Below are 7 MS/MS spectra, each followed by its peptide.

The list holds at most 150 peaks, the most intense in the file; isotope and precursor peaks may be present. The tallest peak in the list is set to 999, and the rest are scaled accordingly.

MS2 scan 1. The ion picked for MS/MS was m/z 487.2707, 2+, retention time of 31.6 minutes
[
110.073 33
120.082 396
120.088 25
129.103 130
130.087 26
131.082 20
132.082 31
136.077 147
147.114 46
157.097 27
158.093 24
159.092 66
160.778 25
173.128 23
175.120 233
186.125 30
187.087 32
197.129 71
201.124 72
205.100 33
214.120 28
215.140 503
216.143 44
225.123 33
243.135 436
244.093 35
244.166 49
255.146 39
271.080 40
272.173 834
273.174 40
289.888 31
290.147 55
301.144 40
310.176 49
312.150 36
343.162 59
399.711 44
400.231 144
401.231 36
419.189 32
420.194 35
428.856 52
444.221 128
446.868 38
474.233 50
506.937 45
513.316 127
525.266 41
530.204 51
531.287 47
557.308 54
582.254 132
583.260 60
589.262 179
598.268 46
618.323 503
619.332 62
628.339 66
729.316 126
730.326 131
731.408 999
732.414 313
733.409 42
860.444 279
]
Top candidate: IEISELNR
Chance of being right: 85%
Order taken from the database: E5-N7
Annotated peaks: 731.41 (y6) | 618.32 (y5) | 215.14 (a2) | 243.14 (b2) | 732.41 (y6 iso1) | 860.44 (y7) | 175.12 (y1) | 201.12 (int IS) | 531.29 (y4) | 216.14 (a2 iso1) | 225.12 (b2-H2O) | 158.09 (y1-NH3) | 173.13 (int IS-CO)

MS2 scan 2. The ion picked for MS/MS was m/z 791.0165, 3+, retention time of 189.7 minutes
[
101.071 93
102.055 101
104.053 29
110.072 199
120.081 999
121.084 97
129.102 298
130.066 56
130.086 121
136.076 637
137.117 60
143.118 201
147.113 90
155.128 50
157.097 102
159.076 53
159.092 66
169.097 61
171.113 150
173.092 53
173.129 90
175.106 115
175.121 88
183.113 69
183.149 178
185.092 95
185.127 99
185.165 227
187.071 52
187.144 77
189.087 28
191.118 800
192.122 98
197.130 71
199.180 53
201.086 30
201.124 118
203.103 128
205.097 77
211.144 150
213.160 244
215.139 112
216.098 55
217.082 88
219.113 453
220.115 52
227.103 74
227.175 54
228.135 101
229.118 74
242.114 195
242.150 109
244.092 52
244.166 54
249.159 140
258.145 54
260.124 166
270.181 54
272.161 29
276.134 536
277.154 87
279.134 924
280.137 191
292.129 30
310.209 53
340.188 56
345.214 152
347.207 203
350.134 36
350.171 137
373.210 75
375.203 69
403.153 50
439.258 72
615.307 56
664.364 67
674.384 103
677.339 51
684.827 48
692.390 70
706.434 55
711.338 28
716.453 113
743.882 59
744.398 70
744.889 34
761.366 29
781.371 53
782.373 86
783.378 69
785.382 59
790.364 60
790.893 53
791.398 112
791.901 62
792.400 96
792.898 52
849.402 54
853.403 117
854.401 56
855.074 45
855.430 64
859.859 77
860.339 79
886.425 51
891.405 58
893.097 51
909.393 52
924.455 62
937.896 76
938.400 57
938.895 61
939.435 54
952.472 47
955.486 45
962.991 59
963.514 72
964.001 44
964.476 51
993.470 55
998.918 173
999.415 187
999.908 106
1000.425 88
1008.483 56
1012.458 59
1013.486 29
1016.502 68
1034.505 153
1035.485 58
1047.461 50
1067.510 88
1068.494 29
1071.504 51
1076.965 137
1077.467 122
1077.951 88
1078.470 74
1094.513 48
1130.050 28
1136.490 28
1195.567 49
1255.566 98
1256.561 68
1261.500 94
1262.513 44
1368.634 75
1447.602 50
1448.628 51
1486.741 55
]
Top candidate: AFGVTDEGFSVC[+57.0215]C[+57.0215]HIHGFAPY
Chance of being right: 90%
Order taken from the database: A1-F2, T5-H16, P20-Y21
Annotated peaks: 120.08 (immonium F) | 279.13 (y2) | 191.12 (a2) | 136.08 (immonium Y) | 276.13 (b3) | 219.11 (b2) | 129.10 (int GV-CO) | 347.21 (a4) | 110.07 (immonium H) | 280.14 (y2 iso1) | 999.42 (y17²⁺ iso1) | 998.92 (y17²⁺) | 350.17 (y3) | 1076.97 (y19²⁺) | 1077.47 (y19²⁺ iso1) | 201.12 (int VT) | 999.91 (y17²⁺ iso2) | 157.10 (int GV) | 102.06 (immonium E) | 192.12 (a2 iso1) | 121.08 (immonium F iso1) | 173.13 (int VT-CO) | 217.08 (int TD) | 205.10 (int FG) | 937.90 (b17²⁺) | 183.11 (int VT-H2O) | 375.20 (b4) | 169.10 (int AP) | 938.90 (b17²⁺ iso2) | 938.40 (b17²⁺ iso1) | 258.15 (int GVT) | 159.08 (int EG-CO) | 187.07 (int EG) | 220.12 (b2 iso1) | 909.39 (b16²⁺) | 292.13 (int GFS) | 189.09 (int TD-CO)

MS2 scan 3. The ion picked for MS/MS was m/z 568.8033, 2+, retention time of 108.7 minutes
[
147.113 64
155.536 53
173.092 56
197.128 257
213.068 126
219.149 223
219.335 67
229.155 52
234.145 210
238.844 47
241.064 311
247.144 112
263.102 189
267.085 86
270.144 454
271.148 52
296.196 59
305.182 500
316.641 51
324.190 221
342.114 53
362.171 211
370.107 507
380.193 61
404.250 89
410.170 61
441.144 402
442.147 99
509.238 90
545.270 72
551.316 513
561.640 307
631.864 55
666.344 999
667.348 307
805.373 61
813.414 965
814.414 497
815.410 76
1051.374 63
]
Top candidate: [-17.0265]-QIVFDFVASK
Chance of being right: 99%
Order taken from the database: Q1-V3
Annotated peaks: 666.34 (y6) | 813.41 (y7) | 551.32 (y5) | 305.18 (y3) | 814.41 (y7 iso1) | 667.35 (y6 iso1) | 197.13 (a2) | 219.15 (int VF-CO) | 324.19 (b3) | 362.17 (int VFD) | 234.15 (y2) | 263.10 (int FD) | 247.14 (int VF) | 509.24 (int VFDF) | 404.25 (y4) | 815.41 (y7 iso2) | 147.11 (y1) | 410.17 (int FDF) | 296.20 (a3)

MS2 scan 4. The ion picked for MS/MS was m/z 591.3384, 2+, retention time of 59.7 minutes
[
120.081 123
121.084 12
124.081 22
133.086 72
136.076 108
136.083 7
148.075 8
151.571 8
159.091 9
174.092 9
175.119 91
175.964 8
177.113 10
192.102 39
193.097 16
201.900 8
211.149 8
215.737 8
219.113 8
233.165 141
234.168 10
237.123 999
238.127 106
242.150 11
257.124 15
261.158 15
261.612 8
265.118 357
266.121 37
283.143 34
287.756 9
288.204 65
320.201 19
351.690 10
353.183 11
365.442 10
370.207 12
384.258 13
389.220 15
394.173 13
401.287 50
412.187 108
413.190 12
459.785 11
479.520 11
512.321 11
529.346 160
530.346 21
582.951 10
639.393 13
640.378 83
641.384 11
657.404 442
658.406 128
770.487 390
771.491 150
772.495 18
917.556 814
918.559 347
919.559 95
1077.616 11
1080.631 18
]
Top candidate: TYFIQQLLR
Chance of being right: 99%
Order taken from the database: T1-Y2
Annotated peaks: 237.12 (a2) | 917.56 (y7) | 657.40 (y5) | 770.49 (y6) | 265.12 (b2) | 918.56 (y7 iso1) | 529.35 (y4) | 771.49 (y6 iso1) | 233.17 (int FI-CO) | 658.41 (y5 iso1) | 120.08 (immonium F) | 136.08 (immonium Y) | 412.19 (b3) | 238.13 (a2 iso1) | 919.56 (y7 iso2) | 175.12 (y1) | 640.38 (y5-NH3) | 288.20 (y2) | 401.29 (y3) | 266.12 (b2 iso1) | 530.35 (y4 iso1) | 772.50 (y6 iso2) | 389.22 (int FIQ) | 261.16 (int FI) | 257.12 (int QQ) | 394.17 (b3-H2O) | 384.26 (y3-NH3) | 413.19 (b3 iso1) | 121.08 (immonium F iso1) | 370.21 (int IQQ) | 641.38 (y5-NH3 iso1) | 242.15 (int IQ) | 512.32 (y4-NH3) | 234.17 (int FI-CO iso1)

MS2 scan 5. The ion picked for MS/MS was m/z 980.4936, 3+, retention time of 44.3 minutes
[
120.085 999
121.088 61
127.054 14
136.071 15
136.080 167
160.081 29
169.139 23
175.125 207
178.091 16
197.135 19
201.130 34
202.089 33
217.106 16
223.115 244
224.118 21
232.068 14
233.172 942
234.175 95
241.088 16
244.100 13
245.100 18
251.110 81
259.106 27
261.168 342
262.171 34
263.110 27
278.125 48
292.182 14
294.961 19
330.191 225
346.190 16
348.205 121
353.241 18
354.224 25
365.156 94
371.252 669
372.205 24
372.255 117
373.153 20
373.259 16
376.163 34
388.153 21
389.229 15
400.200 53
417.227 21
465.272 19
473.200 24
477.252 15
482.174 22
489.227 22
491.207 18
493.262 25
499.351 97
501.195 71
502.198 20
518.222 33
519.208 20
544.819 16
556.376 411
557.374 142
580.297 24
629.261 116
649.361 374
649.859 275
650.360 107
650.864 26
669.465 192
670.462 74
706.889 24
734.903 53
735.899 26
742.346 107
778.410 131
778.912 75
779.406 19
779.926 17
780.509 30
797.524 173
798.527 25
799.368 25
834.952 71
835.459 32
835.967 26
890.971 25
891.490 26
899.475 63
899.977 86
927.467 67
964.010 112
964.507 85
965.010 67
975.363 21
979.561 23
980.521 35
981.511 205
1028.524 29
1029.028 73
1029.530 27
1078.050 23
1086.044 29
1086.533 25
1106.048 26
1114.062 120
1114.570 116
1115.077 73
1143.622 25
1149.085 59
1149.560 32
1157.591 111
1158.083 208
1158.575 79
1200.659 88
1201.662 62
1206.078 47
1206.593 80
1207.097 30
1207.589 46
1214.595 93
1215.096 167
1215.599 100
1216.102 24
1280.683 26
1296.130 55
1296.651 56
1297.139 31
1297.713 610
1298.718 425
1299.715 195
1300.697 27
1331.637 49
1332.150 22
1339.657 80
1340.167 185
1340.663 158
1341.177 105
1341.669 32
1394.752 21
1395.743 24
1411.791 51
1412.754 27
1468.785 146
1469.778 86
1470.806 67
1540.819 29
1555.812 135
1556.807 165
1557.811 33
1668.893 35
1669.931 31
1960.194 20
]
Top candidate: FLSYNSGNEEELSGNPGYQLGKPVRAL
Chance of being right: 90%
Order taken from the database: F1-L2, S6-G7, L12-G14, N15-L27
Annotated peaks: 1158.08 (y22²⁺) | 1340.17 (y25²⁺) | 1215.10 (y23²⁺) | 1340.66 (y25²⁺ iso1) | 1341.18 (y25²⁺ iso2) | 1215.60 (y23²⁺ iso1) | 899.98 (y17²⁺) | 1206.59 (y23-NH3²⁺) | 1158.58 (y22²⁺ iso1) | 1029.03 (y19²⁺) | 1149.09 (y22-H2O²⁺) | 1296.65 (y24²⁺) | 1331.64 (y25-NH3²⁺) | 1206.08 (y23-H2O²⁺) | 1207.59 (y23-NH3²⁺ iso2) | 1341.67 (y25²⁺ iso3) | 1149.56 (y22-NH3²⁺) | 1669.93 (y16) | 1207.10 (y23-NH3²⁺ iso1) | 1086.04 (y20²⁺) | 1029.53 (y19²⁺ iso1) | 1106.05 (y21-NH3²⁺) | 891.49 (y17-NH3²⁺) | 890.97 (y17-H2O²⁺) | 1395.74 (y13-NH3) | 706.89 (y13²⁺) | 1216.10 (y23²⁺ iso2) | 1332.15 (y25-NH3²⁺ iso1)

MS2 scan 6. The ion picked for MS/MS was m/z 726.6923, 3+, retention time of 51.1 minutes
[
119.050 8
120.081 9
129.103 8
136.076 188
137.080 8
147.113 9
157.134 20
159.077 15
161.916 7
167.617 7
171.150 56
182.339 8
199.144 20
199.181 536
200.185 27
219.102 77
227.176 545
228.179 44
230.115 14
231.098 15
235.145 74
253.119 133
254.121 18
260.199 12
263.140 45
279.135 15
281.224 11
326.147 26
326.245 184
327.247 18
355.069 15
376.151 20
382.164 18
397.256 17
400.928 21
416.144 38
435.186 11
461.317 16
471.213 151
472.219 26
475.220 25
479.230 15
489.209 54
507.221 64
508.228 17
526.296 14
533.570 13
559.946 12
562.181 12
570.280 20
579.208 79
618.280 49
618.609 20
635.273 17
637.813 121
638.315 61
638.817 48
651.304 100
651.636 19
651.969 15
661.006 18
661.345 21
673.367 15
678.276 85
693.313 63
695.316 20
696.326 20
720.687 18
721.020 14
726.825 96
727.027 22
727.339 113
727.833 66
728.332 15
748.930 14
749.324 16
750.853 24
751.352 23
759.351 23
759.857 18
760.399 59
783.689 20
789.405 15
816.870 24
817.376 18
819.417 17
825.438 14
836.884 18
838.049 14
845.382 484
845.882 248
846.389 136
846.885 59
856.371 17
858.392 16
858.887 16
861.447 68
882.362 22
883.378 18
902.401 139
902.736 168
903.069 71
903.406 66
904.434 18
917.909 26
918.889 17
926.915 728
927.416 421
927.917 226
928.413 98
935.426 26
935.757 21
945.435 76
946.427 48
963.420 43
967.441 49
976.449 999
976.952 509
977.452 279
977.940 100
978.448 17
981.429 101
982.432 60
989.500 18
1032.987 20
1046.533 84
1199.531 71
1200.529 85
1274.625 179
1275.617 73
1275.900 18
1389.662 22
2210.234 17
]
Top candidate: LIVYGDQDPMGQTSFEHLK
Chance of being right: 99%
Order taken from the database: P9-M10
Annotated peaks: 976.45 (y17²⁺) | 926.92 (y16²⁺) | 227.18 (b2) | 199.18 (a2) | 976.95 (y17²⁺ iso1) | 845.38 (y15²⁺) | 927.42 (y16²⁺ iso1) | 977.45 (y17²⁺ iso2) | 845.88 (y15²⁺ iso1) | 927.92 (y16²⁺ iso2) | 136.08 (immonium Y) | 326.25 (b3) | 1274.63 (y11) | 846.39 (y15²⁺ iso2) | 637.81 (y11²⁺) | 651.30 (y17³⁺) | 928.41 (y16²⁺ iso3) | 1046.53 (y9) | 235.15 (int VY-CO) | 861.45 (y7) | 638.32 (y11²⁺ iso1) | 760.40 (y6) | 846.89 (y15²⁺ iso3) | 618.28 (y16³⁺) | 967.44 (y17-H2O²⁺) | 638.82 (y11²⁺ iso2) | 263.14 (int VY) | 228.18 (b2 iso1) | 416.14 (int GDQD) | 200.19 (a2 iso1) | 917.91 (y16-H2O²⁺) | 750.85 (y13-NH3²⁺) | 816.87 (y14²⁺) | 751.35 (y13-NH3²⁺ iso1) | 759.35 (y13²⁺) | 1389.66 (y12) | 695.32 (y12²⁺) | 618.61 (y16³⁺ iso1) | 1032.99 (y18²⁺) | 651.64 (y17³⁺ iso1) | 989.50 (y8) | 904.43 (b8) | 720.69 (precursor-H2O³⁺) | 327.25 (b3 iso1) | 817.38 (y14²⁺ iso1) | 759.86 (y13²⁺ iso1) | 397.26 (y3) | 673.37 (y5) | 789.41 (b7) | 651.97 (y17³⁺ iso2) | 526.30 (y4) | 721.02 (precursor-H2O³⁺ iso1) | 230.12 (int QT) | 260.20 (y2) | 435.19 (int VYGD) | 147.11 (y1) | 120.08 (immonium F) | 129.10 (y1-H2O) | 137.08 (immonium Y iso1)

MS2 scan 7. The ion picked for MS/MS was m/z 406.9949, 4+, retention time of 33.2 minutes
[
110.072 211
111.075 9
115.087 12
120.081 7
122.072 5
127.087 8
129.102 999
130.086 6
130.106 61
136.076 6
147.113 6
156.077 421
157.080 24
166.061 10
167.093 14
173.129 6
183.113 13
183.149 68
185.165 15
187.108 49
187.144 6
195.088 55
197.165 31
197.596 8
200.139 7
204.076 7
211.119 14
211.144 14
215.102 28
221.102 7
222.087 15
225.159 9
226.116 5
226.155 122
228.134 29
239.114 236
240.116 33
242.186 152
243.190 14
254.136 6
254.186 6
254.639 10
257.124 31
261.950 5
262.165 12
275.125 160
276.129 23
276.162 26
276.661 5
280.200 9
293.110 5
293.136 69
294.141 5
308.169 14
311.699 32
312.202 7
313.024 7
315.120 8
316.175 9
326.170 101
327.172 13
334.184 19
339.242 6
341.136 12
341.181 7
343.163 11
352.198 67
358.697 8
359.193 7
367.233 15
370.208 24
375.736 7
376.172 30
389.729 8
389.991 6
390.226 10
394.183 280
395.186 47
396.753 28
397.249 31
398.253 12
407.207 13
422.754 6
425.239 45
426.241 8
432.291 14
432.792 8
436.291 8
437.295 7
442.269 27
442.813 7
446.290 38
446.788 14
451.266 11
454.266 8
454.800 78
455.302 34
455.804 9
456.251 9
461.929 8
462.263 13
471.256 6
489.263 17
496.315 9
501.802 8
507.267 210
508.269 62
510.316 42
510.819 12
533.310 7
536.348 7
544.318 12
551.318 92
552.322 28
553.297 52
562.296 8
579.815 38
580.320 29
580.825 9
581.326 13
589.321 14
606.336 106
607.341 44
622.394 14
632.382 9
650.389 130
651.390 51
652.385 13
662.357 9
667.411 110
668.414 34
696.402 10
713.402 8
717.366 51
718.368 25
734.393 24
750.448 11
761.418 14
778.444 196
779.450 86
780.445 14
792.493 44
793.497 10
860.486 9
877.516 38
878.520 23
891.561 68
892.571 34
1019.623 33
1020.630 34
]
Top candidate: LKPKPIDVQVITHH
Chance of being right: 98%
Order taken from the database: L1-K2, P5-D7
Annotated peaks: 156.08 (y1) | 394.18 (y3) | 110.07 (immonium H) | 507.27 (y4) | 275.13 (y2-H2O) | 242.19 (b2) | 650.39 (int PKPIDV) | 606.34 (y5) | 326.17 (int PID) | 551.32 (int PKPID) | 293.14 (y2) | 891.56 (b8) | 352.20 (int ITH) | 508.27 (y4 iso1) | 553.30 (int PIDVQ) | 651.39 (int PKPIDV iso1) | 717.37 (y6-NH3) | 395.19 (y3 iso1) | 425.24 (int PIDV) | 792.49 (b7) | 607.34 (y5 iso1) | 510.32 (b9²⁺) | 446.29 (b8²⁺) | 579.82 (y10²⁺) | 892.57 (b8 iso1) | 1020.63 (b9 iso1) | 1019.62 (b9) | 376.17 (y3-H2O) | 580.32 (y10²⁺ iso1) | 396.75 (b7²⁺) | 552.32 (int PKPID iso1) | 442.27 (int QVIT) | 718.37 (y6-NH3 iso1) | 734.39 (y6) | 157.08 (y1 iso1) | 276.13 (y2-H2O iso1) | 489.26 (y4-H2O) | 243.19 (b2 iso1) | 446.79 (b8²⁺ iso1) | 462.26 (y12³⁺ iso1) | 581.33 (y10²⁺ iso3) | 327.17 (int PID iso1) | 510.82 (b9²⁺ iso1) | 451.27 (int VITH) | 343.16 (int DVQ) | 793.50 (b7 iso1) | 111.08 (immonium H iso1) | 580.83 (y10²⁺ iso2) | 225.16 (b2-NH3) | 197.60 (y3²⁺) | 358.70 (y6-H2O²⁺) | 454.27 (int KPID) | 461.93 (y12³⁺) | 501.80 (b9-NH3²⁺) | 426.24 (int PIDV iso1) | 436.29 (int PKPI) | 254.14 (y4²⁺) | 339.24 (b3) | 294.14 (y2 iso1)

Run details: This one is from Homo sapiens. Fragmentation was carried out by HCD.